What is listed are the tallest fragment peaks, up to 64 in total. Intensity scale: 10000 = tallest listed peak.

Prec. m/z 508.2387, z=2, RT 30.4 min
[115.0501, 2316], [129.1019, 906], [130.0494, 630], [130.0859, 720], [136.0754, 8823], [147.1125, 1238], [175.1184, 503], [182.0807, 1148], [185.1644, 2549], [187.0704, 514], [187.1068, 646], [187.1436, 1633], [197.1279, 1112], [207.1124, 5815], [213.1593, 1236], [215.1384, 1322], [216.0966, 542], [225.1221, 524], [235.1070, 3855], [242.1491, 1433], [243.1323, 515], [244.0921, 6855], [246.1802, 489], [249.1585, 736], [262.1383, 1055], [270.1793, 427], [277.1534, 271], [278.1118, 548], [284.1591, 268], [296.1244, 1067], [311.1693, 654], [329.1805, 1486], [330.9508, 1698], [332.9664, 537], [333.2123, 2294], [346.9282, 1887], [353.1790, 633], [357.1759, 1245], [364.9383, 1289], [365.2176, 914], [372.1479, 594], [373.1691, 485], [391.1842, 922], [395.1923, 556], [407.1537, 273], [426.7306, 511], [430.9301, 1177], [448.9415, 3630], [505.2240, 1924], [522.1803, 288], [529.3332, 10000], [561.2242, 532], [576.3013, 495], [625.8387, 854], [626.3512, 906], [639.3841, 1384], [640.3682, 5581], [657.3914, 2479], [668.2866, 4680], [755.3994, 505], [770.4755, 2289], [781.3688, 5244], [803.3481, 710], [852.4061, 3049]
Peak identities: 147.1125 = y1; 262.1383 = y2; 391.1842 = y3; 505.2240 = y4; 668.2866 = y5; 781.3688 = y6; 852.4061 = y7; 235.1070 = b2; 129.1019 = y1-18; 130.0859 = y1-17; 373.1691 = y3-18; 207.1124 = a2; 407.1537 = internal-YNE; 522.1803 = internal-YNED; 136.0754 = imm. Y
Best hit: YAIYNEDK
Estimated confidence: 99%
Modifications: none; Chemical formula: C46H66N10O16; Calculated mass: 1014.4658 Da; Precursor mass error: -2.9 ppm; Backbone bonds with an ion: 7 of 7; Measured neutral mass: 1014.463 Da; Order not shown by the fragments: none

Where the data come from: Material from Homo sapiens was analysed. Fragmentation: HCD.